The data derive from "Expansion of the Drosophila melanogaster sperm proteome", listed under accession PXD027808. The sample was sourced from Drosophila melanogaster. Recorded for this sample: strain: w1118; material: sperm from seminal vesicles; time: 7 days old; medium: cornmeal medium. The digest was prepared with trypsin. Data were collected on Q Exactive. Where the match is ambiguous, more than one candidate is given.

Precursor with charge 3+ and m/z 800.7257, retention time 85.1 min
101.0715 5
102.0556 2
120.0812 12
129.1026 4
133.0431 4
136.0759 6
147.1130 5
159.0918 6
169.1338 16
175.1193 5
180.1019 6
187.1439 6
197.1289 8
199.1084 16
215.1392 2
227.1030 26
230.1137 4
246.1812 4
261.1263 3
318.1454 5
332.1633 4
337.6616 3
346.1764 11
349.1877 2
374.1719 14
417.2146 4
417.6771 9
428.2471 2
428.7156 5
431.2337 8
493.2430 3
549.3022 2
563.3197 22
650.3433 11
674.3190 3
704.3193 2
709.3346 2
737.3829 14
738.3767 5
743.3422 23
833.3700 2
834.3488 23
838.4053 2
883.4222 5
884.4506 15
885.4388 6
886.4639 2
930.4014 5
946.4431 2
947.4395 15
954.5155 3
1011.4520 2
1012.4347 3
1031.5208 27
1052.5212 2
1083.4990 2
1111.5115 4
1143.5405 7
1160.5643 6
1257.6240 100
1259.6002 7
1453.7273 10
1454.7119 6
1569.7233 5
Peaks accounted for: 147.11 y1 +K | 246.18 y2 +V | 563.32 y5 +PGY | 737.38 y7 +SS | 884.45 y8 +F | 1031.52 y9 +F | 1160.56 y10 +E | 1257.62 y11 +P | 1453.73 y13 +PV | 261.13 b2 +LM[Oxidation] | 332.16 b3 +A | 431.23 b4 +V | 674.32 b6 +EN | 834.35 b7 +C[Carbamidomethyl] | 947.44 b8 +L | 129.10 y1-H2O | 197.13 b2-CH4SO | 930.40 b8-NH3 | 199.11 internal PE-CO | 227.10 internal PE | 318.15 internal PGY | 374.17 internal PEF | 417.21 internal PGYV | 102.06 imm E | 120.08 imm F | 133.04 imm C(cam) | 136.08 imm Y
Candidate: LM[Oxidation]AVENC[Carbamidomethyl]LPVPEFFSSPGYVK
Confidence: high
Close rivals: none found
Mods: oxidation on M2 and carbamidomethylation on C7 | Formula: C110H166N24O32S2 | Calculated mass: 2399.1541 Da | Share of listed intensity explained: 66% | Bonds covered: 14 of 20 | Source protein: Choline/carnitine acyltransferase domain-containing protein (Dmel\CG5265, Q9VEM4) | Protein positions: 533-553 | Neutral mass: 2399.155 Da | Order not fixed by the main ion series: L1-M2, E5-N6, P9-V10, P17-Y19